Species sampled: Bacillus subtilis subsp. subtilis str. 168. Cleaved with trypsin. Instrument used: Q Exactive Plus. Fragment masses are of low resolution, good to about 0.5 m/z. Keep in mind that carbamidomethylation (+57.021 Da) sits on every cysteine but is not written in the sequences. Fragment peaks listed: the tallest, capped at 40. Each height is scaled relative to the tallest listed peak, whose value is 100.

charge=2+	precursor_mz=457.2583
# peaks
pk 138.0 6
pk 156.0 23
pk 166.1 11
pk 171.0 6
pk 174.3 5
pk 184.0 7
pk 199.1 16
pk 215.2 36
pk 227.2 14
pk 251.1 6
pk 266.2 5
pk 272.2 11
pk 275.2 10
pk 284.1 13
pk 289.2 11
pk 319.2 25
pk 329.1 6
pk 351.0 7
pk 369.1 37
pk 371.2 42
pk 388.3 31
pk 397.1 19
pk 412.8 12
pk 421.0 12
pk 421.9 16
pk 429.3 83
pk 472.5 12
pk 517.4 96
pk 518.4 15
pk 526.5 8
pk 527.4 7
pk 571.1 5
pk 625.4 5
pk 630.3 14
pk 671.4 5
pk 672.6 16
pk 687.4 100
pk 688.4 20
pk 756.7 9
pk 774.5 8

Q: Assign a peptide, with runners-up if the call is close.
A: (+26.02)-LSGIEVNR (prob. 85%); anything else (prob. 15%)

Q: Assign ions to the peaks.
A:
687.4	y_6
517.4	y_4
388.3	y_3
688.4	y_6 M+1
397.1	b_4
199.1	a_2
518.4	y_4 M+1
630.3	y_5
227.2	b_2
284.1	b_3
272.2	y_2-17
289.2	y_2
526.5	b_5
774.5	y_7
266.2	b_3-18
625.4	b_6